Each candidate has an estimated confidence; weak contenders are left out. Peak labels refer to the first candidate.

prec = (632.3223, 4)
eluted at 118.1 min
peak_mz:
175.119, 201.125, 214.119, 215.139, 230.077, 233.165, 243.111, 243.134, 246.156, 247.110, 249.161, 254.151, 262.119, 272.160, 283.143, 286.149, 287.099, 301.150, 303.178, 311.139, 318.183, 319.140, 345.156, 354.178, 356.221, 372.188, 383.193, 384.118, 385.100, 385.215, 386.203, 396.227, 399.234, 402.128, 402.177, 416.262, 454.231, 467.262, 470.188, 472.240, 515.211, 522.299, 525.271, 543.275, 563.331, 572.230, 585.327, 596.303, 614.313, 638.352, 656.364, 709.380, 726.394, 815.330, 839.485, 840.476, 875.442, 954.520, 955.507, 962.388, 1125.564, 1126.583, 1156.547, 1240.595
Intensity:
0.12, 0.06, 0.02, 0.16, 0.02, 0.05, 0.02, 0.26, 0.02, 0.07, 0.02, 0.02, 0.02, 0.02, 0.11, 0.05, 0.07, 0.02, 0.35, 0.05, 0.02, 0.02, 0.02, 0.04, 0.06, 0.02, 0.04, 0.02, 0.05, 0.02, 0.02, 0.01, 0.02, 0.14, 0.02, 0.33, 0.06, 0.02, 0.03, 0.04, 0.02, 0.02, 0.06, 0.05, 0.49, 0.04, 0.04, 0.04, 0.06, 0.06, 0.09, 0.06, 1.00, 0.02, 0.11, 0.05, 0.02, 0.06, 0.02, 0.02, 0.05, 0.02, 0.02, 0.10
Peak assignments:
175.119,y1
246.156,y2
303.178,y3
416.262,y4
563.331,y5
726.394,y6
839.485,y7
1125.564,y10
1240.595,y11
243.134,b2
356.221,b3
585.327,b6
656.364,b7
286.149,y3-NH3
399.234,y4-NH3
638.352,b7-H2O
709.380,b8-H2O
215.139,a2
201.125,int LS
214.119,int AAA
230.077,int ND
243.111,int NGA
254.151,int LSA-H2O
262.119,int FN
272.160,int LSA
283.143,int YF-CO
287.099,int DGN
301.150,int SAAA
311.139,int YF
318.183,int FLG
319.140,int FNG
402.128,int DGND
Peptide call: LELSAAAAFNGAGIDGNDIYFLGAR
Match confidence: 99%
Error: +2.0 ppm; Share of listed intensity explained: 79%; Bond coverage: 13 of 24; From protein: Outer membrane porin (Pden_2763, A1B5Q3); Protein positions: 253-277; Precursor neutral mass: 2525.260 Da; Stretches of unproven order: L1-E2, S4-A6, A8-I14, G16-D18

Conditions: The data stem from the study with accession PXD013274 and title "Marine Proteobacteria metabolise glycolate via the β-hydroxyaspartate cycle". Sample source (organism): Paracoccus denitrificans PD1222. Mid-exponential cells in minimal medium with succinate or glycolate; SDS lysis with heat and sonication, TCEP reduction, iodoacetamide alkylation, SP3 cleanup, trypsin digestion, C18 desalting; LC-MS/MS on Q Exactive. Recorded for this sample: strain: PD1222; material: cells; time: mid-exponential phase; extract: SDS lysate, tryptic peptides (SP3). Proteolysis: trypsin. Spectra were acquired on Q Exactive.